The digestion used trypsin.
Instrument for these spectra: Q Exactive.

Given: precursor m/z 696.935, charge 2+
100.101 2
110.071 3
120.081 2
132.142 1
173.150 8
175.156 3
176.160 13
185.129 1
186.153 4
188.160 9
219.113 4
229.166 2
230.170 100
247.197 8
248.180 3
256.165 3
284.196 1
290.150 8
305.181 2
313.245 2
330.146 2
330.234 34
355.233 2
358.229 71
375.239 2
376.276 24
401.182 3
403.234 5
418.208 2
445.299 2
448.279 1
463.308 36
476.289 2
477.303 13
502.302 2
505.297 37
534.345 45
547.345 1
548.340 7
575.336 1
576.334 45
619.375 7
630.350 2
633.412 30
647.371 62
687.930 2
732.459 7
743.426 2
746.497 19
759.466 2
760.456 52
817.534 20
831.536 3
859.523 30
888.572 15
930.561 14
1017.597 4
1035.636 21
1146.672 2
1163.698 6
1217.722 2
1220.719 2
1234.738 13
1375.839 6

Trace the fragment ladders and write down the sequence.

The precursor sits at m/z 696.935 with charge 2+, so the neutral mass is 1391.855 Da.

Starting from water plus a proton (19.018), the y series reads from the C-terminus:
y1 376.276: +357.258 = K(+229.16)
y2 463.308: +87.032 = S
y3 534.345: +71.037 = A
y4 633.412: +99.067 = V
y5 746.497: +113.085 = L/I
y6 817.534: +71.037 = A
y7 888.572: +71.038 = A
y8 1035.636: +147.064 = F
Whole peptide (MH+) minus the last y ion: 357.23 = Q with the terminal +229.16

b ladder, starting at 1.007 for a proton, read from the N-terminus:
b1 358.229: +357.222 = Q with the terminal +229.16
b2 505.297: +147.068 = F
b3 576.334: +71.037 = A
b4 647.371: +71.037 = A
b5 760.456: +113.085 = L/I
b6 859.523: +99.067 = V
b7 930.561: +71.038 = A
b8 1017.597: +87.036 = S
From the last b ion to the whole peptide (MH+, less water): 357.26 = K(+229.16)

The match is the peptide [TMT6plex]-QFAALVASK[TMT6plex]. Its calculated mass is 1391.854 Da. The masses do not tell L from I, so that choice is not read from the ladders.

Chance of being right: 99%
Peak identities: {"120.081": "immonium F", "185.129": "internal AL", "219.113": "internal FA", "230.170": "intact tag", "256.165": "internal AAL", "284.196": "internal ALV", "290.150": "internal FAA", "330.234": "a1", "355.233": "internal AALV", "358.229": "b1", "376.276": "y1", "403.234": "internal FAAL", "445.299": "y2-H2O", "463.308": "y2", "477.303": "a2", "505.297": "b2", "534.345": "y3", "548.340": "a3", "576.334": "b3", "619.375": "a4", "630.350": "b4-NH3", "633.412": "y4", "647.371": "b4", "687.930": "precursor-H2O²⁺", "732.459": "a5", "743.426": "b5-NH3", "746.497": "y5", "760.456": "b5", "817.534": "y6", "859.523": "b6", "888.572": "y7", "930.561": "b7", "1017.597": "b8", "1035.636": "y8"}